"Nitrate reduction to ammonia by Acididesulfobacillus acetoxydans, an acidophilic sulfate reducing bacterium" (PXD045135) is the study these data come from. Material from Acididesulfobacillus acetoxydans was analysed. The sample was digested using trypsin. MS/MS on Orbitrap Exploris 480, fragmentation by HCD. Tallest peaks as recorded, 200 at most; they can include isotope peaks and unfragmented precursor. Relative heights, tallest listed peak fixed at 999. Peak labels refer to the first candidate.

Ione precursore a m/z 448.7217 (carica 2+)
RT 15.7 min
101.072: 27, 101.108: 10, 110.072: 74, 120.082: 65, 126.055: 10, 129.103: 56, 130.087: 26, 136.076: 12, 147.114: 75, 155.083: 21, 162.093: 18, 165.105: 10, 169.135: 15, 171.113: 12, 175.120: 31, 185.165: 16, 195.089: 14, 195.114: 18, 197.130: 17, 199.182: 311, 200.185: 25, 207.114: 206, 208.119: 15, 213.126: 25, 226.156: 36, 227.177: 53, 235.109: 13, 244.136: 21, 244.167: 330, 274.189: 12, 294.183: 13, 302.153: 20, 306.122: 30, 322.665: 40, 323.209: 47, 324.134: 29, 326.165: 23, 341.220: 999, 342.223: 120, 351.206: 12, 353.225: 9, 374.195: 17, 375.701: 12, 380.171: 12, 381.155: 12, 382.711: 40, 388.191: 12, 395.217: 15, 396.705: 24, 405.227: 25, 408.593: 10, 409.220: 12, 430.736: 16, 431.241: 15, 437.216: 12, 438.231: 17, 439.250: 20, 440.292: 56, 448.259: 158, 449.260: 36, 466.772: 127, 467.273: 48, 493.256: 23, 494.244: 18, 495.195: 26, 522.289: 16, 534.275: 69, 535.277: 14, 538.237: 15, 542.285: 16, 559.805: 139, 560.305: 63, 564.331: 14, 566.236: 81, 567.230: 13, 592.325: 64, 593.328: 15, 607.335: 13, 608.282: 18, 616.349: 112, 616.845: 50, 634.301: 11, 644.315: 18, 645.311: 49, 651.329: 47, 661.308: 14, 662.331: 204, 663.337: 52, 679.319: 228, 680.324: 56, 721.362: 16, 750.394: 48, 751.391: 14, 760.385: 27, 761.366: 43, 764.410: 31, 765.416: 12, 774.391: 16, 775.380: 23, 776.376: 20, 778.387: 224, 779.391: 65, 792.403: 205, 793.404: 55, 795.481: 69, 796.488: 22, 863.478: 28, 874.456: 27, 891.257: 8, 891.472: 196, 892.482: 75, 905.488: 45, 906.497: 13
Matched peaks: 175.12 y1 +R | 274.19 y2 +V | 405.23 y3 +M | 534.28 y4 +E | 662.33 y5 +Q | 235.11 b2 +SF | 645.31 y5-NH3 | 322.67 y5-H2O++ | 207.11 a2 | 101.07 imm Q | 120.08 imm F | 208.12 a2 isotope | 535.28 y4 isotope | 663.34 y5 isotope
ID: SFQEMVR
Reliability: strong, 90%
Runners-up: none
PTMs: none; Elemental formula: C38H61N11O12S; Calculated mass: 895.4222 Da; From protein: VWA containing CoxE protein (DEACI_0221, A0A8S0W9V6); Location: 330-336; Organism: Acididesulfobacillus acetoxydans; Order taken from the database: S1-F2
Likely interfering peptide: LLGEHGNALVPPK (3+), giving 147.11 y1 | 227.18 b2 | 244.17 y2 | 341.22 y3 | 440.29 y4 | 792.40 b8 | 795.48 y8 | 905.49 b9